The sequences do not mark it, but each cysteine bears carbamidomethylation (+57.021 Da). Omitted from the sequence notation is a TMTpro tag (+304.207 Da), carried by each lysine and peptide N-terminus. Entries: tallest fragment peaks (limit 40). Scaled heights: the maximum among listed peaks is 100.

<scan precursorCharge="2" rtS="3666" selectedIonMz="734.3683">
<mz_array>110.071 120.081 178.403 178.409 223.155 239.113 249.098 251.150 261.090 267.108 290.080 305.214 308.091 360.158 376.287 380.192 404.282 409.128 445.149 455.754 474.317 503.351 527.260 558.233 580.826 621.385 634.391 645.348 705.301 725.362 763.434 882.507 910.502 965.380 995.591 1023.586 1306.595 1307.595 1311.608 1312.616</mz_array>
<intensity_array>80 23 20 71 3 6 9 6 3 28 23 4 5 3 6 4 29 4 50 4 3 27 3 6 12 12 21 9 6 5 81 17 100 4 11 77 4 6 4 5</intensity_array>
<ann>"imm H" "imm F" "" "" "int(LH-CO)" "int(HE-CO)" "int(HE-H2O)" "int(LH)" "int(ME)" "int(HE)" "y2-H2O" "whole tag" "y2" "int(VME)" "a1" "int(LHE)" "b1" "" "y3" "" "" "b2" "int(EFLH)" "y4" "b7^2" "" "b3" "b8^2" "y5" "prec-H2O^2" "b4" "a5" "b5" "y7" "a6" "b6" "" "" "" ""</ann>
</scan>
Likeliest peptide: VVMEFLHEC
Estimated probability: 99%
Share of listed intensity explained: 83% | Backbone bonds with an ion: 8 of 8 | Source protein: DBIRD complex subunit ZNF326 (ZNF326, Q5BKZ1) | Protein positions: 352-360 | Organism: Homo sapiens | Measured neutral mass: 1466.722 Da | Termini: one end was not made by the enzyme | Residues whose order the peaks leave open: none

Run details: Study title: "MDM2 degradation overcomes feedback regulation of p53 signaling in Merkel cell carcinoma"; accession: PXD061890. In terms of species, the sample is from Homo sapiens. Protease: trypsin. Fragment spectra were generated by HCD and measured on Orbitrap Fusion Lumos.